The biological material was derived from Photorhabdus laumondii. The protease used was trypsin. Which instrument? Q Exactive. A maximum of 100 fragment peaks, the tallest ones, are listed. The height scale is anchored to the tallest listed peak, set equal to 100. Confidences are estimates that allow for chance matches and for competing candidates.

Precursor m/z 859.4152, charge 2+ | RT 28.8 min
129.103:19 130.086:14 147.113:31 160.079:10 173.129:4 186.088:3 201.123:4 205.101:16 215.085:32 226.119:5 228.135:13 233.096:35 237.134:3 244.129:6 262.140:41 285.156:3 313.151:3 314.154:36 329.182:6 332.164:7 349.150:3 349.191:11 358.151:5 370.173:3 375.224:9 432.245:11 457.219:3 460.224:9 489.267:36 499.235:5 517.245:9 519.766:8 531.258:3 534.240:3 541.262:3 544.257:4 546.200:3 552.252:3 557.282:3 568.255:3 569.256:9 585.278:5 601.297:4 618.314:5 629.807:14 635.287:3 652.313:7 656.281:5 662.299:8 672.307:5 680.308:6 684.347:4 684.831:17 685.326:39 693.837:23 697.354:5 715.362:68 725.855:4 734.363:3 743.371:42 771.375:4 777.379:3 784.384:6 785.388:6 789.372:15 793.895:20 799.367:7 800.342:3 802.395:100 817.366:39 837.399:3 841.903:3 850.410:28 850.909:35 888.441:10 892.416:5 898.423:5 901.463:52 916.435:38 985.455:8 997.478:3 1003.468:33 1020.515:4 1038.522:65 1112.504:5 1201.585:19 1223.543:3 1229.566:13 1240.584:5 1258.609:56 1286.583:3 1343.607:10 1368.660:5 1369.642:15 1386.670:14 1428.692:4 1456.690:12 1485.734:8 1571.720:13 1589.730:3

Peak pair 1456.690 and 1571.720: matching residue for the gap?
Observed 115.030, residue mass 115.027, matched to aspartate (D).

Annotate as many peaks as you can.
147.113,y1
262.140,y2
375.224,y3
432.245,y4
489.267,y5
618.314,y6
715.362,y7
802.395,y8
901.463,y9
1038.522,y10
519.766,y10²⁺
1201.585,y11
601.297,y11²⁺
1258.609,y12
629.807,y12²⁺
1386.670,y13
693.837,y13²⁺
1485.734,y14
743.371,y14²⁺
793.895,y15²⁺
233.096,b2
332.164,b3
460.224,b4
517.245,b5
680.308,b6
817.366,b7
916.435,b8
1003.468,b9
1229.566,b11
1286.583,b12
1343.607,b13
672.307,b13²⁺
1456.690,b14
1571.720,b15
129.103,y1-H2O
130.086,y1-NH3
244.129,y2-H2O
697.354,y7-H2O
784.384,y8-H2O
1020.515,y10-H2O
1368.660,y13-H2O
1369.642,y13-NH3
684.831,y13-H2O²⁺
685.326,y13-NH3²⁺
734.363,y14-H2O²⁺
215.085,b2-H2O
314.154,b3-H2O
499.235,b5-H2O
662.299,b6-H2O
800.342,b7-NH3
898.423,b8-H2O
985.455,b9-H2O
635.287,b12-NH3²⁺
205.101,a2
652.313,a6
789.372,a7
888.441,a8
1428.692,a14
850.410,precursor-H2O²⁺
850.909,precursor-NH3²⁺
173.129,int(TV-CO)
186.088,int(QG)
201.123,int(TV)
228.135,int(VQ)
237.134,int(HV)
285.156,int(VQG)
329.182,int(TVQ)
349.150,int(QGY)
358.151,int(GYH)
457.219,int(GYHV)
569.256,int(PEGGLD)

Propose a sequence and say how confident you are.
MTVQGYHVSPEGGLDK (prob. 99%)

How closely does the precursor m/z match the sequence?
Theory gives m/z 859.4143; the error is then +1.0 ppm.

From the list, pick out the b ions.
b2, b3, b4, b5, b6, b7, b8, b9, b11, b12, b13, b14 and b15.